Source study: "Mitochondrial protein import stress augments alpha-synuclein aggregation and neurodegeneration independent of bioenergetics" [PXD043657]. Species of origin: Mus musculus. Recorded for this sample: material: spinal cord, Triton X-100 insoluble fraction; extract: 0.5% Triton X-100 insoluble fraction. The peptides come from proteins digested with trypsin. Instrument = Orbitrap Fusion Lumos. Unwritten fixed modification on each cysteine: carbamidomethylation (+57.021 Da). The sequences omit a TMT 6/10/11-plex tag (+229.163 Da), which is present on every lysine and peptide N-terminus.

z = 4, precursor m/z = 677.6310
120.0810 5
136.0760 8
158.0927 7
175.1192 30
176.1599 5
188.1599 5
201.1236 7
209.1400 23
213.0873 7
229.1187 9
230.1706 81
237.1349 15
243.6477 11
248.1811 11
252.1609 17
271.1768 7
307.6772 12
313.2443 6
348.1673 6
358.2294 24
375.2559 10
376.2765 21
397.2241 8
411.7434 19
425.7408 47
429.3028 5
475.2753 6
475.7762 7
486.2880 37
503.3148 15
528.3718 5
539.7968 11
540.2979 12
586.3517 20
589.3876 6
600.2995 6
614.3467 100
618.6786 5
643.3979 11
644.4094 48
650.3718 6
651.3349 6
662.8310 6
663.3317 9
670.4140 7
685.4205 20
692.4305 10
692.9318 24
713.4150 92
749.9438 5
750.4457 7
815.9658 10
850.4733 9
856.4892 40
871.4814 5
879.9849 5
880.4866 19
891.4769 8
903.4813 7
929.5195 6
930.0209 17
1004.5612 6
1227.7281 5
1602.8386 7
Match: QQQVHVEMDVAKPDLTAALR
How sure: 0.99
PTMs: only the fixed ones | Calculated mass: 2706.4893 Da | Precursor error: +2.1 ppm | Intensity explained: 71% | Peptide ends: one end was not made by the enzyme | Order taken from the database: V10-K12, P13-D14, L15-L19
Assignments:
120.0810 5 ?
136.0760 8 ?
158.0927 7 y1-NH3
175.1192 30 y1
176.1599 5 ?
188.1599 5 ?
201.1236 7 VE-CO internal
209.1400 23 VH-CO internal
213.0873 7 PD internal
229.1187 9 VE internal
230.1706 81 cleaved tag
237.1349 15 VH internal
243.6477 11 ?
248.1811 11 ?
252.1609 17 ?
271.1768 7 y2-NH3
307.6772 12 ?
313.2443 6 ?
348.1673 6 ?
358.2294 24 b1
375.2559 10 ?
376.2765 21 ?
397.2241 8 ?
411.7434 19 ?
425.7408 47 b5++
429.3028 5 AK internal
475.2753 6 b6++
475.7762 7 b6++ M+1
486.2880 37 b2
503.3148 15 ?
528.3718 5 VAK internal
539.7968 11 b7++
540.2979 12 b7++ M+1
586.3517 20 a3
589.3876 6 ?
600.2995 6 ?
614.3467 100 b3
618.6786 5 ?
643.3979 11 DVAK internal
644.4094 48 y6
650.3718 6 ?
651.3349 6 ?
662.8310 6 b9++
663.3317 9 b9++ M+1
670.4140 7 ?
685.4205 20 a4
692.4305 10 y11++
692.9318 24 ?
713.4150 92 b4
749.9438 5 y12++
750.4457 7 y12++ M+1
815.9658 10 ?
850.4733 9 b5
856.4892 40 y8
871.4814 5 ?
879.9849 5 y14++
880.4866 19 ?
891.4769 8 ?
903.4813 7 ?
929.5195 6 y15++
930.0209 17 ?
1004.5612 6 ?
1227.7281 5 ?
1602.8386 7 ?